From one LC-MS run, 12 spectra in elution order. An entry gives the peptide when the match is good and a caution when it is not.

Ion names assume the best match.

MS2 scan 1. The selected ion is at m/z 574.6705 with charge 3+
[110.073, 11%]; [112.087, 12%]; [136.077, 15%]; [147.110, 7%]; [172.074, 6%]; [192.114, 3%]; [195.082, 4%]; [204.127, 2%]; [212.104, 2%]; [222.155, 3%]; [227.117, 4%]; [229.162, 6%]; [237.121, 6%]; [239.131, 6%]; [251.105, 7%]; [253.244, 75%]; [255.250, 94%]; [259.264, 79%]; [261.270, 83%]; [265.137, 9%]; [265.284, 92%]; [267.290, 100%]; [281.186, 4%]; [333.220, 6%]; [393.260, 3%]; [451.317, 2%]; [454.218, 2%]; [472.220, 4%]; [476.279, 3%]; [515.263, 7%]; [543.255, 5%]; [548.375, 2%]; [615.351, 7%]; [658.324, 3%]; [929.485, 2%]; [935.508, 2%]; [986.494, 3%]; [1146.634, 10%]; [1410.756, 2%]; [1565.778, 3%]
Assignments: 451.317 (y1), 548.375 (y2), 476.279 (b2), 615.351 (b3-17), 112.087 (imm(R-17)), 136.077 (imm(Y))
What it could be:
1. (+304.21)-GNRPPYGGAPK(+304.21) | 90%
Precursor error: +1.6 ppm; Protein: Lupus La protein homolog (Ssb, G3GU92); Protein positions: 346-356; Measured neutral mass: 1720.990 Da

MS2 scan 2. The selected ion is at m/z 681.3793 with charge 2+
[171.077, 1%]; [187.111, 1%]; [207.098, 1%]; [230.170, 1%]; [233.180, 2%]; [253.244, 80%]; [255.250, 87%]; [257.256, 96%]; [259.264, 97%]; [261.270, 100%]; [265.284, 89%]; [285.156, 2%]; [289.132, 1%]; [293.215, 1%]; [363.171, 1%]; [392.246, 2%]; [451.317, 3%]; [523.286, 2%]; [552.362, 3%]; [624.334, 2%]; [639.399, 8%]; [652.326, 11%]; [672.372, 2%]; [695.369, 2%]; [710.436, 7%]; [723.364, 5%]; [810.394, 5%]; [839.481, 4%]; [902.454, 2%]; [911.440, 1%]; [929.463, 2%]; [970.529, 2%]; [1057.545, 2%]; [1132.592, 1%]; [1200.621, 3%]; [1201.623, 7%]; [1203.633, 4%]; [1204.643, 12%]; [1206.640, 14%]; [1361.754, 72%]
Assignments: 451.317 (y1), 552.362 (y2), 639.399 (y3), 710.436 (y4), 839.481 (y5), 970.529 (y6), 392.246 (b1), 523.286 (b2), 652.326 (b3), 723.364 (b4), 810.394 (b5), 911.440 (b6), 624.334 (a3), 695.369 (a4), 672.372 (prec-18^2), 1361.754 (prec)
What it could be:
1. (+304.21)-SMEASTK(+304.21) | 90%
Precursor error: -5.7 ppm; Protein: NADH-ubiquinone oxidoreductase chain 2 (NADH2, Q27PQ4); Protein positions: 52-58; Measured neutral mass: 1360.744 Da

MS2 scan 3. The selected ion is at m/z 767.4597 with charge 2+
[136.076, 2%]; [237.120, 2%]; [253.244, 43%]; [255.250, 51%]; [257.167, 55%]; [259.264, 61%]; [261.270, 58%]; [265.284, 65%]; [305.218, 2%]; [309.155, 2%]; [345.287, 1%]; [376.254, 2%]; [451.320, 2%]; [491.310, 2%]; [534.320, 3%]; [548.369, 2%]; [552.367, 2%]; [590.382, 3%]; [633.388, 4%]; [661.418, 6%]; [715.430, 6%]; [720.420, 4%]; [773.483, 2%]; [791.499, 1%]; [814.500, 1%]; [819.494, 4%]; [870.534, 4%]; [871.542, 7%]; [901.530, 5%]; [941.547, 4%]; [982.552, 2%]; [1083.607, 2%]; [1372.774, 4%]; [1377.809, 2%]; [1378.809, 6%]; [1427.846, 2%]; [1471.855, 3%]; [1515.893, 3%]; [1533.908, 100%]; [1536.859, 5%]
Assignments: 451.320 (y1), 552.367 (y2), 715.430 (y3), 814.500 (y4), 901.530 (y5), 376.254 (b1), 534.320 (b3), 633.388 (b4), 720.420 (b5), 819.494 (b6), 982.552 (b7), 1083.607 (b8), 791.499 (a6), 1533.908 (prec), 136.076 (imm(Y))
What it could be:
1. (+304.21)-AGTVSVYTK(+304.21) | 90%
Precursor error: -0.7 ppm; Protein: NAD(P) transhydrogenase, mitochondrial (LOC100766566, A0A8C2MVI4); Protein positions: 463-471; Measured neutral mass: 1532.905 Da
Likely co-fragmented peptide: (+304.21)-SVVAPPGAPK(+304.21)/2 at m/z 765.98, with 548.369 (y2), 590.382 (b3), 661.418 (b4), 773.483 (y5), 870.534 (y6)

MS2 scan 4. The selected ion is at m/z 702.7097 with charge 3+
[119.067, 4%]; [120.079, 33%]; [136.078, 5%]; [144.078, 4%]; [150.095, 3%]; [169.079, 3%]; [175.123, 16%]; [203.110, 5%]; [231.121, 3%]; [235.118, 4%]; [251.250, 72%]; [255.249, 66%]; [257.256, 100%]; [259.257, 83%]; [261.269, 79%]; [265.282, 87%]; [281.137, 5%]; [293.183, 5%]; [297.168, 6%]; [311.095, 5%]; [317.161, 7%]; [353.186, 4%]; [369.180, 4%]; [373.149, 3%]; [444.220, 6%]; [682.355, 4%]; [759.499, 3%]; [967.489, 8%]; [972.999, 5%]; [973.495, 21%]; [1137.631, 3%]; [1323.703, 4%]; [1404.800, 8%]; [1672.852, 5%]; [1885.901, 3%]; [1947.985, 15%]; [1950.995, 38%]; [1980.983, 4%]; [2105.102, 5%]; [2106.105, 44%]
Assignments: 444.220 (y4), 1137.631 (y7), 1323.703 (y9), 1672.852 (y12), 2106.105 (prec), 120.079 (imm(F))
What it could be:
1. (+304.21)-EFTTGENFK(+304.21)GPDR | 90%
Precursor error: +1.6 ppm; Protein: Sulfhydryl oxidase (Qsox2, A0A8C2MNR9); Protein positions: 142-154; Measured neutral mass: 2105.107 Da

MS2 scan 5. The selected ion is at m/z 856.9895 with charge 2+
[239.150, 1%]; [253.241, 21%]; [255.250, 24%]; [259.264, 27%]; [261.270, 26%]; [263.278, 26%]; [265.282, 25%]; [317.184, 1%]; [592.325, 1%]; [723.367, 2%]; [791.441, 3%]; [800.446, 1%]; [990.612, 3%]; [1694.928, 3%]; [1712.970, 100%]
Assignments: 990.612 (y6), 592.325 (b3), 723.367 (b4), 791.441 (b9^2), 1712.970 (prec)
What it could be:
1. (+304.21)-GETMPSELK(+304.21)L | 90%
Precursor error: -1.8 ppm; Measured neutral mass: 1711.964 Da

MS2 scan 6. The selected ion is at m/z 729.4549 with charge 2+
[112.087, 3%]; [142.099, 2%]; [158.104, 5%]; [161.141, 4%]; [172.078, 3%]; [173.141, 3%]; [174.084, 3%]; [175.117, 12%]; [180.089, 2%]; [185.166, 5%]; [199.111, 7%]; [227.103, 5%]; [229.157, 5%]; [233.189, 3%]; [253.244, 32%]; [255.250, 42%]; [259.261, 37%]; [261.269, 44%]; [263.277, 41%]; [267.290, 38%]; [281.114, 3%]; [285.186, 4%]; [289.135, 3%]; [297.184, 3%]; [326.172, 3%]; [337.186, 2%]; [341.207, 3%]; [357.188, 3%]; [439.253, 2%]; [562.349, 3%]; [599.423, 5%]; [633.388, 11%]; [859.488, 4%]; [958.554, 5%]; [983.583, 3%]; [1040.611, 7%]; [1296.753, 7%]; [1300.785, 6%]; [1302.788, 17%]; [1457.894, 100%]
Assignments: 175.117 (y1), 599.423 (y5), 983.583 (y9), 1040.611 (y10), 562.349 (b3), 633.388 (b4), 859.488 (b6), 958.554 (b7), 1457.894 (prec), 112.087 (imm(R-17))
What it could be:
1. (+304.21)-LGSAPEVLLVR | 90%
Precursor error: +1.0 ppm; Measured neutral mass: 1456.895 Da

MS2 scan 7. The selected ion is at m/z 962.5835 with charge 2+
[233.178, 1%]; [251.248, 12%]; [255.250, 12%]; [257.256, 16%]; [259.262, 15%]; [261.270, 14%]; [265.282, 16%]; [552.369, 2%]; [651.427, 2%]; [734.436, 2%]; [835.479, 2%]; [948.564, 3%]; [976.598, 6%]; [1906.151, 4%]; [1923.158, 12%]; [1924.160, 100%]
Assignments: 552.369 (y2), 651.427 (y3), 976.598 (y6), 734.436 (b4), 835.479 (b5), 948.564 (b6), 1924.160 (prec)
What it could be:
1. (+304.21)-STLQTLPDIVTK(+304.21) | 90%
Precursor error: -0.7 ppm; Measured neutral mass: 1923.152 Da

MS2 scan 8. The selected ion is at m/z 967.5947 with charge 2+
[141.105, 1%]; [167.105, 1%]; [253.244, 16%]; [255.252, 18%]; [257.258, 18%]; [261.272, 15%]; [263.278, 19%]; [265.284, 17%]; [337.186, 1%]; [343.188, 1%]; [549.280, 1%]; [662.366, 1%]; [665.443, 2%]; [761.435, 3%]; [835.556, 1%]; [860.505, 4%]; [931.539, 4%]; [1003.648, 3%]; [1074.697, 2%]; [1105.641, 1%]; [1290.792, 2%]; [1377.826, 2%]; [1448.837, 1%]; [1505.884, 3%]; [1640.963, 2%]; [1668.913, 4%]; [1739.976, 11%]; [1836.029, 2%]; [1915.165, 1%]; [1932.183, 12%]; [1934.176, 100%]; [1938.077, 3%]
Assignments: 665.443 (y3), 835.556 (y5), 1003.648 (y7), 1074.697 (y8), 549.280 (b2), 662.366 (b3), 761.435 (b4), 860.505 (b5), 931.539 (b6), 1934.176 (prec)
What it could be:
1. (+304.21)-EDLVVAPAGITLK(+304.21) | 90%
Precursor error: +0.2 ppm; Measured neutral mass: 1933.175 Da

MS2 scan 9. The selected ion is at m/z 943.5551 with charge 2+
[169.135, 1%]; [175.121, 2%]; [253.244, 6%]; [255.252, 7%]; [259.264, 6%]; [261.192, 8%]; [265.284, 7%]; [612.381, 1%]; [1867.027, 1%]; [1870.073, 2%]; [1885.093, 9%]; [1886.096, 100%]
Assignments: 175.121 (y1), 612.381 (y5), 1886.096 (prec)
What it could be:
1. (+304.21)-GQSADVVSIIPVLQR | 60%
Measured neutral mass: 1885.096 Da

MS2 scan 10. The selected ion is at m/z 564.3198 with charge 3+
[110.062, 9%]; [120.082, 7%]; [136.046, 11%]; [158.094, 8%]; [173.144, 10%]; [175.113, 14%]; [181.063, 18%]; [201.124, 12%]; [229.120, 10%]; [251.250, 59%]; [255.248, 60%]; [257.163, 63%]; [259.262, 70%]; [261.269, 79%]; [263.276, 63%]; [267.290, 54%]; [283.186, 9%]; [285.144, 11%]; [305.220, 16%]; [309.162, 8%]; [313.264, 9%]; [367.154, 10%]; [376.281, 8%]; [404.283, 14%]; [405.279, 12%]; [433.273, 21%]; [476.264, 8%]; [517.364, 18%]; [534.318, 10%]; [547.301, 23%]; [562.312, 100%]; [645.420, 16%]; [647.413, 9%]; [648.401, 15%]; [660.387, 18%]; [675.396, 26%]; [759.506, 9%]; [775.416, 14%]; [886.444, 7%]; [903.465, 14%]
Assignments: 476.264 (y4), 547.301 (y5), 660.387 (y6), 775.416 (y7), 903.465 (y8), 433.273 (b1), 562.312 (b2), 675.396 (b3), 158.094 (y1-17), 257.163 (y2-17), 886.444 (y8-17), 405.279 (a1), 534.318 (a2), 647.413 (a3)
What it could be:
1. (+304.21)-QEIIQDLAAMVR | 99%
Precursor error: -1.9 ppm; Measured neutral mass: 1689.938 Da

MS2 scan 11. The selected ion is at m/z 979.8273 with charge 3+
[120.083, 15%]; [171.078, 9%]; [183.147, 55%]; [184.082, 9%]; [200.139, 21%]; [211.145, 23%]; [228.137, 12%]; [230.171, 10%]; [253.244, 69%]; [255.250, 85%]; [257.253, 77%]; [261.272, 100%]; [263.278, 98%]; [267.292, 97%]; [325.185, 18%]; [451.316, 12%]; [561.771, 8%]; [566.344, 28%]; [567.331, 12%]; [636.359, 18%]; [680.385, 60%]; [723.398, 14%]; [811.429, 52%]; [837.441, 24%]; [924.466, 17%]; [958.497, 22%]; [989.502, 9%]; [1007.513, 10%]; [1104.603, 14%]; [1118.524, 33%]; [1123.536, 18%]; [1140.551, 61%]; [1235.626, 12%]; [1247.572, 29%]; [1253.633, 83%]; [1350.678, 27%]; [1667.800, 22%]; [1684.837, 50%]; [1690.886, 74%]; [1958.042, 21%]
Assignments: 451.316 (y1), 566.344 (y2), 680.385 (y3), 811.429 (y4), 958.497 (y5), 1118.524 (y6), 1247.572 (y7), 1684.837 (y11), 1007.513 (y14^2), 636.359 (b3), 723.398 (b4), 837.441 (b5), 924.466 (b6), 1140.551 (b8), 1253.633 (b9), 1350.678 (b10), 1690.886 (b13), 1667.800 (y11-17), 1123.536 (b8-17), 1235.626 (b9-18), 183.147 (int LP-28), 211.145 (int LP), 325.185 (int PLN), 120.083 (imm(F))
What it could be:
1. (+304.21)-LMSSNSTDLPLNIEC(+57.02)FMNDK(+304.21) | 99%
Precursor error: +0.7 ppm; Measured neutral mass: 2936.460 Da

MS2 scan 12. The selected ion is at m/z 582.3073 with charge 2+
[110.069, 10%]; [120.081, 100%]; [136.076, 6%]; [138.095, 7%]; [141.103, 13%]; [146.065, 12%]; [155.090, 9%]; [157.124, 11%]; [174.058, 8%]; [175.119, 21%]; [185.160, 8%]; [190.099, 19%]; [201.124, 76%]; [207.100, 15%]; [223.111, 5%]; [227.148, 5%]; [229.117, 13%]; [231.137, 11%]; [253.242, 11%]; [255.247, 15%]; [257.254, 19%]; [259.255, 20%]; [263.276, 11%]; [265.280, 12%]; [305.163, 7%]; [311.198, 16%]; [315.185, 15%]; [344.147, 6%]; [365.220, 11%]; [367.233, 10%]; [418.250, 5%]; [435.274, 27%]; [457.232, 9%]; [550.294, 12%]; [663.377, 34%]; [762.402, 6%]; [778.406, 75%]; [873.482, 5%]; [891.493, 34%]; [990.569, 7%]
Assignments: 175.119 (y1), 435.274 (y3), 550.294 (y4), 663.377 (y5), 778.406 (y6), 891.493 (y7), 990.569 (y8), 174.058 (b1), 305.163 (y2-17), 418.250 (y3-17), 873.482 (y7-18), 146.065 (a1), 201.124 (int LD-28), 229.117 (int LD), 344.147 (int DLD), 457.232 (int LDLD), 120.081 (imm(F))
What it could be:
1. (+42.01)-MVLDLDLFR | 99%
Precursor error: -4.8 ppm; Protein: Serine--tRNA ligase, cytoplasmic (SARS1, P26636); Protein positions: 1-9; Measured neutral mass: 1162.600 Da

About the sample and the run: The biological material was derived from Cricetulus griseus. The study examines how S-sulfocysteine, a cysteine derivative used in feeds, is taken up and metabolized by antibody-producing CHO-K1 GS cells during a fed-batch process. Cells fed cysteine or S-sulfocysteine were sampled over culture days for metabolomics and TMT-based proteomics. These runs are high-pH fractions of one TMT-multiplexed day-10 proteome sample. Sample details: run type: fraction series; strain: CHO-K1 GS; material: cells; extract: tryptic peptides, high pH reversed-phase fraction; fraction: fraction 3. Proteins were subjected to digestion with trypsin. MS instrument: timsTOF Pro.